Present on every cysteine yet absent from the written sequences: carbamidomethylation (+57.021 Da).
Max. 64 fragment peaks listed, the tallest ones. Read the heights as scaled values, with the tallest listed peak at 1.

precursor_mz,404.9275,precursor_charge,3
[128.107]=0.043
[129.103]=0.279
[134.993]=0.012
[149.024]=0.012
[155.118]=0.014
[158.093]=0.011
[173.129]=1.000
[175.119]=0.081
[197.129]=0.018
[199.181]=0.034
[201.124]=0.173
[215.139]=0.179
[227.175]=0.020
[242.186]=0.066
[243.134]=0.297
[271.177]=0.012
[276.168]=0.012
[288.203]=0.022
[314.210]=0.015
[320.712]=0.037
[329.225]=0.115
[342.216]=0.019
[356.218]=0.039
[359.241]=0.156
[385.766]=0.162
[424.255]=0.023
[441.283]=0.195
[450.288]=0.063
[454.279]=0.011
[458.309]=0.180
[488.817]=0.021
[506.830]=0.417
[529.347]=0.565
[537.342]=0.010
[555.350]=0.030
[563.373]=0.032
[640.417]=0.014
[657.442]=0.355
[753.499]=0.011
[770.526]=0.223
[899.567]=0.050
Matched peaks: 175.119 (y1), 288.203 (y2), 359.241 (y3), 458.309 (y4), 529.347 (y5), 657.442 (y6), 329.225 (y6(2+)), 770.526 (y7), 385.766 (y7(2+)), 899.567 (y8), 450.288 (y8(2+)), 506.830 (y9(2+)), 563.373 (y10(2+)), 201.124 (b2), 314.210 (b3), 158.093 (y1-17), 271.177 (y2-17), 342.216 (y3-17), 441.283 (y4-17), 640.417 (y6-17), 320.712 (y6-17(2+)), 753.499 (y7-17), 173.129 (a2), 199.181 (internal-LL-28), 215.139 (internal-LE-28), 227.175 (internal-LL), 242.186 (internal-IK), 243.134 (internal-LE), 356.218 (internal-LLE)
Candidates:
  SLLEIKAVALR - 99%
Monoisotopic mass: 1211.7602 Da; Mass error: +0.4 ppm; Share of listed intensity explained: 90%; Protein match: Fibroblast growth factor 19 (FGF19, O95750); Location: 78-88; Organism: Homo sapiens; Precursor neutral mass: 1211.761 Da; Order not shown by the fragments: none

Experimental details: organism=Homo sapiens. Ion dissociation was performed by HCD.